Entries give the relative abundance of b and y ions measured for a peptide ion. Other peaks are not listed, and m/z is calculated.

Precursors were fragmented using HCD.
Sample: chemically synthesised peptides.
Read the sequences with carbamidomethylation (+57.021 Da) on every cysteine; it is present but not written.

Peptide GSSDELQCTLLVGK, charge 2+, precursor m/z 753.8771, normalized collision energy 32
```
1362.693: 3% y12
1275.661: 6% y11
1204.551: 1% b11
1160.634: 10% y10
1091.467: 2% b10
1031.592: 28% y9
978.383: 1% b9
918.508: 39% y8
877.336: 1% b8
790.449: 43% y7
717.305: 3% b7
630.419: 14% y6
589.246: 4% b6
529.371: 10% y5
516.299: 1% y9 2+
476.162: 10% b5
459.758: 2% y8 2+
416.287: 30% y4
347.120: 8% b4
303.203: 44% y3
204.134: 100% y2
147.113: 9% y1
145.061: 10% b2
```

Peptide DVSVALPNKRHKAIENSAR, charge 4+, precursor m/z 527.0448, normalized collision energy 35
```
1025.549: 2% y9
888.490: 1% y8
852.984: 33% y15 2+
817.466: 11% y14 2+
760.924: 100% y13 2+
760.395: 10% y7
712.397: 9% y12 2+
689.358: 7% y6
682.377: 1% b7
655.376: 6% y11 2+
631.026: 65% y17 3+
609.341: 2% b11 2+
602.015: 14% y16 3+
591.329: 6% y10 2+
585.324: 2% b6
576.274: 8% y5
568.992: 40% y15 3+
545.313: 23% y14 3+
513.278: 4% y9 2+
507.618: 73% y13 3+
475.267: 2% y12 3+
472.240: 1% b5
447.231: 8% y4
444.749: 4% y8 2+
437.253: 1% y11 3+
401.203: 1% b4
333.188: 17% y3
302.135: 14% b3
246.156: 2% y2
215.103: 46% b2
175.119: 26% y1
```

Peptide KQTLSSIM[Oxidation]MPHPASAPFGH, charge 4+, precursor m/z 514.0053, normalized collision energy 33
```
1017.490: 3% y10
783.378: 18% y8
763.379: 1% b14 2+
758.441: 4% b7
748.345: 2% y14 2+
704.829: 3% y13 2+
686.326: 3% y7
648.287: 17% y12 2+
645.357: 13% b6
615.289: 4% y6
574.769: 3% y11 2+
558.325: 1% b5
528.257: 2% y5
509.255: 11% b14 3+
509.249: 11% y10 2+
471.293: 5% b4
460.722: 8% y9 2+
457.219: 15% y4
392.193: 6% y8 2+
360.167: 3% y3
358.208: 6% b3
279.666: 1% b5 2+
257.161: 3% b2
229.113: 6% y4 2+
213.098: 12% y2
156.077: 100% y1
```

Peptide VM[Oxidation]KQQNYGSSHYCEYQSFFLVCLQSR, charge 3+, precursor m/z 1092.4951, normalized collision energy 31
```
1836.841: 15% y14
1676.810: 11% y13
1547.767: 24% y12
1507.667: 6% b24 2+
1384.704: 42% y11
1323.081: 6% y21 2+
1266.060: 9% y20 2+
1256.646: 77% y10
1184.528: 8% y19 2+
1169.614: 48% y9
1053.936: 7% b17 2+
1022.545: 83% y8
1010.420: 11% b16 2+
946.391: 7% b15 2+
908.429: 5% b7
875.477: 72% y7
864.859: 13% b14 2+
762.393: 87% y6
745.366: 8% b6
720.322: 6% b12 2+
663.324: 100% y5
638.791: 7% b11 2+
631.323: 10% b5
503.294: 34% y4
390.210: 23% y3
375.206: 12% b3
373.187: 5% b6 2+
262.151: 18% y2
247.111: 43% b2
175.119: 16% y1
```

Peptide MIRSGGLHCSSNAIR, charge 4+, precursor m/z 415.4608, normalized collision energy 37
```
852.451: 14% b8
807.378: 36% y7
715.392: 57% b7
647.347: 42% y6
602.308: 13% b6
560.315: 24% y5
506.744: 10% b9 2+
473.283: 37% y4
472.722: 3% y8 2+
426.729: 24% b8 2+
359.240: 54% y3
288.203: 61% y2
201.120: 2% b3 2+
180.124: 3% y3 2+
175.119: 100% y1
```